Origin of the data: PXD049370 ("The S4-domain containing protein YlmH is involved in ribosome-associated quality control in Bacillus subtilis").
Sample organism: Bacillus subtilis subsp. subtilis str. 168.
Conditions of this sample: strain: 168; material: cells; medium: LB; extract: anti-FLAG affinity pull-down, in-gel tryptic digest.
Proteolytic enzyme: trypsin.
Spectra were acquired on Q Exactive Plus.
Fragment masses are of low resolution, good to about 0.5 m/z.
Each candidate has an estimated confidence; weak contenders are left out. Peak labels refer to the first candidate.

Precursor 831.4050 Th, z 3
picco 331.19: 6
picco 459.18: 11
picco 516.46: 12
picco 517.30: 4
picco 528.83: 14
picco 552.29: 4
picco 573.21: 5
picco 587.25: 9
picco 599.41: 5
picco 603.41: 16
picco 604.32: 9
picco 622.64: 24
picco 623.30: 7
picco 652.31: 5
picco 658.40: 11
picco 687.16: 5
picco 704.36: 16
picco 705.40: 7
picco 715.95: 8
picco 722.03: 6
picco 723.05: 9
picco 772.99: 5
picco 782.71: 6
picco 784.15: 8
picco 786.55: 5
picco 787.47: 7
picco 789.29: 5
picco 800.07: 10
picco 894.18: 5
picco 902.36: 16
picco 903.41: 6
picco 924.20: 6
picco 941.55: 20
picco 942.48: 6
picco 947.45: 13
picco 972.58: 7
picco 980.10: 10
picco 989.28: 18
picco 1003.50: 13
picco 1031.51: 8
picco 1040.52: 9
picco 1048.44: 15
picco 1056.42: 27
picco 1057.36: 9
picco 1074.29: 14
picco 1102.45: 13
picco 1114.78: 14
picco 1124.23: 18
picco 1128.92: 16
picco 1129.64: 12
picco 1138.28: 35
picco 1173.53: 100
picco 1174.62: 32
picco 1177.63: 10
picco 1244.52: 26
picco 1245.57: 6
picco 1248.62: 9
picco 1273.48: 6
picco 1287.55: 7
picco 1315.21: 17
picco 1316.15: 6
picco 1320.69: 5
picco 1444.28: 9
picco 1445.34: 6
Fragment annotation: 331.19: y3; 459.18: y4; 516.46: y5; 603.41: y6; 704.36: y7; 947.45: y9; 1048.44: y10; 1177.63: y11; 1248.62: y12; 789.29: b7; 902.36: b8; 1003.50: b9; 1074.29: b10; 587.25: b11^2; 1244.52: b12; 622.64: b12^2; 658.40: b13^2; 723.05: b14^2; 989.28: b19^2; 1138.28: b22^2; 1031.51: y10-17; 1056.42: b10-18; 980.10: b19-18^2; 1128.92: b22-18^2; 1173.53: b11 or b23^2; 517.30: y5 M+1; 705.40: y7 M+1; 903.41: b8 M+1; 1057.36: b10-18 M+1; 1245.57: b12 M+1
Matches:
1) (+42.01)-VSDTSEQLTAVAAETNETSGQIAK [0.80]
Neutral mass: 2491.193 Da